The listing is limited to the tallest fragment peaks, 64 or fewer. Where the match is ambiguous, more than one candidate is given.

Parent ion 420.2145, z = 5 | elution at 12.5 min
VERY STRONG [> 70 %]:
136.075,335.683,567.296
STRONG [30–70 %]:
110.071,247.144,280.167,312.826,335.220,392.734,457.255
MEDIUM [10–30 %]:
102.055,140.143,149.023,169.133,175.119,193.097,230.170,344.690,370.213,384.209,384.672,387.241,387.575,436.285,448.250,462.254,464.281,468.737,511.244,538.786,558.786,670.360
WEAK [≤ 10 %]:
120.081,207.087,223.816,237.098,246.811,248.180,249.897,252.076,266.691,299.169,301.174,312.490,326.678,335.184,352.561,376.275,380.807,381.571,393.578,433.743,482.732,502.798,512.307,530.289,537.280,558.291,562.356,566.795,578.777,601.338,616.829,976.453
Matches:
1. (tmt)-PHHS(ph)PVGYEDHK(tmt)R 0.99
Modifications: a TMT 6/10/11-plex tag on the N-terminus, phosphorylation on S4 and a TMT 6/10/11-plex tag on K12 | Precursor mass error: +0.1 ppm | Bonds covered: 11 of 12 | Taxon: Danio rerio | Residues the ladder does not order: P1-H2
What each peak is: 335.683 (b4-H3PO4++); 567.296 (y7++); 136.075 (imm(Y)); 335.220 (y3++); 457.255 (y5++); 110.071 (imm(H)); 392.734 (y4++); 384.672 (b4++); 464.281 (b2); 230.170 (tag ion); 538.786 (y6++); 384.209 (b5-H3PO4++); 462.254 (b7-H3PO4++); 448.250 (y5-H2O++); 175.119 (y1); 511.244 (b7++); 436.285 (a2); 670.360 (b4-H3PO4); 102.055 (imm(E)); 558.786 (y7-NH3++); 301.174 (b3++); 558.291 (y7-H2O++); 223.816 (y3+++); 616.829 (y8++); 266.691 (y2++); 482.732 (b6++); 601.338 (b3); 433.743 (b6-H3PO4++)

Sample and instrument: Sample organism: Danio rerio. Conditions of this sample: material: liver; extract: IMAC phosphopeptide enrichment; tmt mix: wild type and elovl6 knockout livers. The proteins were cleaved with trypsin. Measured on Q Exactive Plus (HCD).